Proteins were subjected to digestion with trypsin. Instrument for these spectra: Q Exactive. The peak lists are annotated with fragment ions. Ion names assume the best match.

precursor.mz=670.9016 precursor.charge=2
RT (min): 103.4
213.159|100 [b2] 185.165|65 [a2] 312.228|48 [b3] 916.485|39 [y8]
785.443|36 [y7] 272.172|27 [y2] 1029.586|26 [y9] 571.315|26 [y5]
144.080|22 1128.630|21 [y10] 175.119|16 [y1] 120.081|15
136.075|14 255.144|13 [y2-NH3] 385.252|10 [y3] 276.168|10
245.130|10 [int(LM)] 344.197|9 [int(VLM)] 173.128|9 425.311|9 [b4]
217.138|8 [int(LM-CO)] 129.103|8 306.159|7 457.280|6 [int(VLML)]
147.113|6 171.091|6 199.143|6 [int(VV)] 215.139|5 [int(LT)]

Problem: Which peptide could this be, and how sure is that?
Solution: IVVLMLTGEIPR
How sure: high, 99%

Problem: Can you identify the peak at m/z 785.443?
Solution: The signal at m/z 785.443 corresponds to y7, namely the last 7 residues (LTGEIPR), charge 1+.

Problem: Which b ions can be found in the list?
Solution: b2, b3 and b4.

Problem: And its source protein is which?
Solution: Collagen alpha-3(VI) chain (Col6a3, A0A8I6AHL9), residues 2735 to 2746 (other genes whose proteins hold it: 1).